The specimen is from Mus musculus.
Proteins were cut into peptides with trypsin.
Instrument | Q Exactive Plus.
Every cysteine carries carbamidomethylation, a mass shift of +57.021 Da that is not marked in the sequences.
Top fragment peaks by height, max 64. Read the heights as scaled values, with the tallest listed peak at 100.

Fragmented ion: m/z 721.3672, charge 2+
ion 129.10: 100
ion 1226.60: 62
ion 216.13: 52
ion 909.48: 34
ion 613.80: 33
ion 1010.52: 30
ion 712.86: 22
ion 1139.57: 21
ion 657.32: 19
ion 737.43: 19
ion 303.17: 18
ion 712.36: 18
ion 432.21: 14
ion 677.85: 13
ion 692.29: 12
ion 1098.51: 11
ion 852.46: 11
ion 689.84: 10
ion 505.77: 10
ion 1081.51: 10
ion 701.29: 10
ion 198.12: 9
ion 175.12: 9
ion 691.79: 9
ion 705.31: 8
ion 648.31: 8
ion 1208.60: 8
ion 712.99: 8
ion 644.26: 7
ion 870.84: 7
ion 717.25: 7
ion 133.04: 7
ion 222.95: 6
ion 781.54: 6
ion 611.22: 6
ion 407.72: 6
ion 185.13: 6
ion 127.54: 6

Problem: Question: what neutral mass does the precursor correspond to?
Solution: The calculation (m/z − 1.00728) × 2 returns 1440.720 Da.

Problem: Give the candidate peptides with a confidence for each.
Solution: SKSETGDSSIFRK, probability 0.99

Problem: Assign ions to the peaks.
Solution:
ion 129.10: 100 [y1-H2O]
ion 1226.60: 62 [y11]
ion 216.13: 52 [b2]
ion 909.48: 34 [y8]
ion 613.80: 33 [y11 2+]
ion 1010.52: 30 [y9]
ion 712.86: 22 [parent-NH3 2+]
ion 1139.57: 21 [y10]
ion 657.32: 19 [?]
ion 737.43: 19 [y6]
ion 303.17: 18 [b3]
ion 712.36: 18 [parent-H2O 2+]
ion 432.21: 14 [b4]
ion 677.85: 13 [y12 2+]
ion 692.29: 12 [?]
ion 1098.51: 11 [?]
ion 852.46: 11 [y7]
ion 689.84: 10 [?]
ion 505.77: 10 [y9 2+]
ion 1081.51: 10 [?]
ion 701.29: 10 [?]
ion 198.12: 9 [b2-H2O]
ion 175.12: 9 [?]
ion 691.79: 9 [?]
ion 705.31: 8 [b7]
ion 648.31: 8 [b12 2+]
ion 1208.60: 8 [y11-H2O]
ion 712.99: 8 [?]
ion 644.26: 7 [?]
ion 870.84: 7 [?]
ion 717.25: 7 [?]
ion 133.04: 7 [?]
ion 222.95: 6 [?]
ion 781.54: 6 [?]
ion 611.22: 6 [?]
ion 407.72: 6 [?]
ion 185.13: 6 [?]
ion 127.54: 6 [?]

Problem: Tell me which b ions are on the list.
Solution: b2, b3, b4, b7 and b12.

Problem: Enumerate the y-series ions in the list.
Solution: y6, y7, y8, y9, y10, y11 and y12.

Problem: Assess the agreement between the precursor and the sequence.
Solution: The error is -0.7 ppm relative to the theoretical m/z of 721.3677.

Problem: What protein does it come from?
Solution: Signal-induced proliferation-associated 1-like protein 1 (Sipa1l1, Q8C0T5), residues 286 to 298.